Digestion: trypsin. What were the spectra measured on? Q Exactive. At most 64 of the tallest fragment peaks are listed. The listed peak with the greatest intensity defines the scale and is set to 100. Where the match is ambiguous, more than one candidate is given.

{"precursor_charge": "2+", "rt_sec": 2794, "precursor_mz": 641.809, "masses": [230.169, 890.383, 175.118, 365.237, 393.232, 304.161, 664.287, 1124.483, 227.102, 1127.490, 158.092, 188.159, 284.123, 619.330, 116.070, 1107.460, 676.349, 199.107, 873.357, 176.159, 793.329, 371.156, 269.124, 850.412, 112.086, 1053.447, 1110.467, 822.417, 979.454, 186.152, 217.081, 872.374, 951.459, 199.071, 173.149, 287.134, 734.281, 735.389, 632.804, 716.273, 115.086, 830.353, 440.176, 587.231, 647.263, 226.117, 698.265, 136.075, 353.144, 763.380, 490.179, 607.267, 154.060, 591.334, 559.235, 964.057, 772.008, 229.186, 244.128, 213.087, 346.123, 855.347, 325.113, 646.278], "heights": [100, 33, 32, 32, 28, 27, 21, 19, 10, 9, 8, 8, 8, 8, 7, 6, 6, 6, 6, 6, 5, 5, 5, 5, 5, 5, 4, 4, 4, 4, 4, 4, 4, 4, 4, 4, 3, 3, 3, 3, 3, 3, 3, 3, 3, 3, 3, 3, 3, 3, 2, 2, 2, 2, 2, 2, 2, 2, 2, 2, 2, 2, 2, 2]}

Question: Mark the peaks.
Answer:
mz,ion
112.086,immonium R-NH3
136.075,immonium Y
158.092,y1-NH3
175.118,y1
199.071,internal SE-H2O
199.107,internal PE-CO
217.081,internal SE
227.102,internal PE
230.169,tag ion
284.123,internal PEG
287.134,y2-NH3
304.161,y2
346.123,internal SEE
365.237,a1
371.156,internal PEGS
393.232,b1
587.231,internal PEGSSE
591.334,a3
607.267,y5
619.330,b3
632.804,precursor-H2O++
646.278,y6-H2O
647.263,y6-NH3
664.287,y6
676.349,b4
735.389,a5
763.380,b5
793.329,y7
822.417,a6
850.412,b6
872.374,y8-H2O
873.357,y8-NH3
890.383,y8
951.459,a7
979.454,b7

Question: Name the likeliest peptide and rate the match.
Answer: (+229.16)-YPEGSSEER
Confidence in the match: confident, 99%

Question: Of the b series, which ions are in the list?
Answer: b1, b3, b4, b5, b6 and b7.

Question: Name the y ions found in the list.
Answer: y1, y2, y5, y6, y7 and y8.

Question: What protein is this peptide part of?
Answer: Protein-glutamine gamma-glutamyltransferase 4 (TGM4, P49221), residues 440 to 448 (shared; other genes: 1).